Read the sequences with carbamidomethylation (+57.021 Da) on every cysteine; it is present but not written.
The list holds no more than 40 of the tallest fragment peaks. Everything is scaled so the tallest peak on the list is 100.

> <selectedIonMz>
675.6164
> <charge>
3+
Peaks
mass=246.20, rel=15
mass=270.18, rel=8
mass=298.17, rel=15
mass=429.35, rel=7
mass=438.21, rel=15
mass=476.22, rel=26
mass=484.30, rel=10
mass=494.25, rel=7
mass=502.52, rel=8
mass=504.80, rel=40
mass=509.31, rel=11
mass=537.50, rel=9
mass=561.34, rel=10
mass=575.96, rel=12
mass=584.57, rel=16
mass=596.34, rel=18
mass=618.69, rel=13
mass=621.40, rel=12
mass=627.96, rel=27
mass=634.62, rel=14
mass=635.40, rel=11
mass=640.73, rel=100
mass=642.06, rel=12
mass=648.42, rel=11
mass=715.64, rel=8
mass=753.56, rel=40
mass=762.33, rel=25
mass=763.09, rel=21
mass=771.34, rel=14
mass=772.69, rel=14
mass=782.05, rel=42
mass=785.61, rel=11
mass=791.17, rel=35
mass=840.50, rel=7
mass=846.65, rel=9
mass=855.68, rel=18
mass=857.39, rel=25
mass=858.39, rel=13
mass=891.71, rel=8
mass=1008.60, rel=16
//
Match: EWEGPATSYM[Oxidation]TCSAYQK
Posterior probability: 99%
Other possibilities: -
PTMs: oxidation on M10
Chemical formula: C87H125N21O31S2
Calculated mass: 2023.8292 Da
Mass error: -0.9 ppm
Share of listed intensity explained: 45%
Bonds covered: 8 of 16
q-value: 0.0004
Protein match: SH3 and PX domain-containing protein 2A (SH3PXD2A, Q5TCZ1)
Protein positions: 837-853
Organism: Homo sapiens
Observed mass: 2023.827 Da
Marked peaks:
298.17  b2-H2O
429.35  y7^2
438.21  y3
509.31  y4
575.96  b10-H2O^2 or y9-NH3^2
584.57  y9^2 or b10^2
596.34  y5
627.96  y10^2
715.64  b12^2
753.56  y13-H2O^2
762.33  y13^2
771.34  b7
782.05  y14-H2O^2
791.17  y14^2
855.68  y15^2
857.39  y7

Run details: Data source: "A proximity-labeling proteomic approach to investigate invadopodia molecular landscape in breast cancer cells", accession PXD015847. Origin (species): Homo sapiens. Recorded for this sample: strain: MDA-MB-231; material: cells; extract: avidin pulldown of biotinylated proteins. The protease used was trypsin. Mass spectrometer used: LTQ Orbitrap Velos. Expect fragment mass errors of up to 0.5 m/z.